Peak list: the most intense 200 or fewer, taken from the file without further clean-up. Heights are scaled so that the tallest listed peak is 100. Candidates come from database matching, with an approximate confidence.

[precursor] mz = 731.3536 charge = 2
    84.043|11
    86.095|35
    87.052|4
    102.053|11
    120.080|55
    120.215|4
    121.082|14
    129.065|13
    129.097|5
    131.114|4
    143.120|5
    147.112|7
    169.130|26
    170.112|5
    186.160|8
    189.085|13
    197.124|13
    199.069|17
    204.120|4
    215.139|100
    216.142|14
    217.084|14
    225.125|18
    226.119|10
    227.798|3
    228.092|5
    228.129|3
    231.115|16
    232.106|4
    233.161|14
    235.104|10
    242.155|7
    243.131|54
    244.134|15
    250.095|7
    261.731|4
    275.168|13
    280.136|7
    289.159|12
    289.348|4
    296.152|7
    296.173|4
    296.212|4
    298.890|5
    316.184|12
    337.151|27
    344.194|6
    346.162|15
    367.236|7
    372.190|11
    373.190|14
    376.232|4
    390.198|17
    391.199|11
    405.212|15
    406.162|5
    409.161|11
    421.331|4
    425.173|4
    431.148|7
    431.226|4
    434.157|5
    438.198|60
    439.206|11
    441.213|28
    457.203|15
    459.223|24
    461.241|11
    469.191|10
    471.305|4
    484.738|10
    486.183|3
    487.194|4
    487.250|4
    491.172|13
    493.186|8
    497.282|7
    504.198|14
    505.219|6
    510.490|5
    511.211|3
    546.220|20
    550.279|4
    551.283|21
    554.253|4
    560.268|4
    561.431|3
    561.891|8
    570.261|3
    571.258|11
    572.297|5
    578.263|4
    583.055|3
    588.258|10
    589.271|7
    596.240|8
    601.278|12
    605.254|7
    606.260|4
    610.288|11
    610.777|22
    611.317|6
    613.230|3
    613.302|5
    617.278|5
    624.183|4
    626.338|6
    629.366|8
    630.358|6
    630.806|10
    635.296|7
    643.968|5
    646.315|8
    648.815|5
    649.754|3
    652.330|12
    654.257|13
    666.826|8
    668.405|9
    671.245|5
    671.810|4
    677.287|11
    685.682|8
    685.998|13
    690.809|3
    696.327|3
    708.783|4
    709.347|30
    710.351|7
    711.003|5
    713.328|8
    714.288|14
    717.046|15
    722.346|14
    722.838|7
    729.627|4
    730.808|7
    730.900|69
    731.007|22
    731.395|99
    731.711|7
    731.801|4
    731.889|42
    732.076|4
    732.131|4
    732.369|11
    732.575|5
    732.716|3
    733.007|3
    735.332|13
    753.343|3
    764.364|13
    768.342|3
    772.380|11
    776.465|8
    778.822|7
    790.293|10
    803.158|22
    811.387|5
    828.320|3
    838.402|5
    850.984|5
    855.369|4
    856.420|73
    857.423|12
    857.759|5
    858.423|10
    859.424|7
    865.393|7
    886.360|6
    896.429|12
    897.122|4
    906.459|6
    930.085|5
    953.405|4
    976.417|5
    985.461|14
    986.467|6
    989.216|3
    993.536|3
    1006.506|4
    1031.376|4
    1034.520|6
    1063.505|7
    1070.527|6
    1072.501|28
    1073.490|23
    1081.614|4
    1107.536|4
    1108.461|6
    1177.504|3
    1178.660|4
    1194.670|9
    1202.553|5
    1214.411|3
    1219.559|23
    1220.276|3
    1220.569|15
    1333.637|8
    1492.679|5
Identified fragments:
- y1 +K, 147.112
- y3 +SC, 337.151
- y4 +T, 438.198
- y5 +I, 551.283
- y6 +T, 652.330
- y7 +G, 709.347
- y8 +F, 856.420
- y9 +E, 985.461
- y10 +S, 1072.501
- y11 +F, 1219.559
- y11^2+, 610.288
- y12^2+ +L, 666.826
- b2 +EL, 243.131
- b3 +F, 390.198
- b6 +SEF, 753.343
- y6-NH3, 635.296
- y8-H2O, 838.402
- y11-H2O^2+, 601.278
- b2-H2O, 225.125
- b3-H2O, 372.190
- b4-H2O, 459.223
- b5-H2O, 588.258
- b6-H2O, 735.332
- b10-H2O, 1107.536
- a1, 102.053
- a2, 215.139
- prec-H2O^2+, 722.346
- prec-NH3^2+, 722.838
- int TS, 189.085
- int FS, 235.104
- int TIT, 316.184
- imm(E-H2O), 84.043
- imm(L/I), 86.095
- imm(F), 120.080
- imm(F) 13C, 121.082
- a2 13C, 216.142
- b2 13C, 244.134
- y4 13C, 439.206
- y7 13C, 710.351
- y8 13C, 857.423
- y8 13C2, 858.423
- y8 13C3, 859.424
- y9 13C, 986.467
- y11 13C, 1220.569
Best hit: ELFSEFGTITSCK - secure
PTMs: none; Molecular formula: C65H100N14O22S; Source protein: Polyadenylate-binding protein (L484_002253, W9SEC5); Position in protein: 328-340; Neutral mass: 1460.693 Da

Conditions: Taxonomy: Morus alba. Experimental condition: material: suspension culture cells; extract: total protein, phenol extraction, tryptic digest. The digest was prepared with trypsin. Tandem mass spectra were obtained on 6550 iFunnel Q-TOF LC/MS by means of CID fragmentation.